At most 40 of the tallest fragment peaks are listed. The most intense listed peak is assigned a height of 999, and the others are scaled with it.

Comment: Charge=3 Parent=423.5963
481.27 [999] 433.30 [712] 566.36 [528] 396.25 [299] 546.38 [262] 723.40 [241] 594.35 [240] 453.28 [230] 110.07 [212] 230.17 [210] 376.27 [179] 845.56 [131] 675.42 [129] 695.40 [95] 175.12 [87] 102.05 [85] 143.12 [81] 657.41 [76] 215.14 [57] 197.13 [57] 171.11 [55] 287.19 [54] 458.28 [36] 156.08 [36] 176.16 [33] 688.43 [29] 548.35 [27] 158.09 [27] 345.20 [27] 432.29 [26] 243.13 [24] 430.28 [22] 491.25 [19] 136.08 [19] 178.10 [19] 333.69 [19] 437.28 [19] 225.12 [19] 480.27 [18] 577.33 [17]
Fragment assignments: 376.27 = y1+ +K(tmt); 433.30 = y2+ +G; 546.38 = y3+ +L; 675.42 = y4+ +E; 287.19 = b1+ +(tmt)-G; 481.27 = b3+ +HG; 594.35 = b4+ +L; 723.40 = b5+ +E; 657.41 = y4-H2O+; 396.25 = a2+; 453.28 = a3+; 566.36 = a4+; 695.40 = a5+; 143.12 = int GL-CO; 171.11 = int GL; 215.14 = int LE-CO; 225.12 = int LE-H2O; 243.13 = int LE; 102.05 = imm. E; 110.07 = imm. H; 230.17 = tag ion
Possible peptides:
#1 (tmt)-GHGLELGK(tmt) (very high, 99%)
PTMs: a TMT 6/10/11-plex tag on the N-terminus and a TMT 6/10/11-plex tag on K8 | Precursor error: +1.3 ppm | Explained intensity: 88% | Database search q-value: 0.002 | From protein: JmjC domain-containing protein (NEMVEDRAFT_v1g244906, A7SFI3) | Position in protein: 27-34

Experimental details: The sample was obtained from Nematostella vectensis. Recorded for this sample: material: decellularized mesoglea (extracellular matrix). Proteins were digested with trypsin. The spectra were recorded on Q Exactive.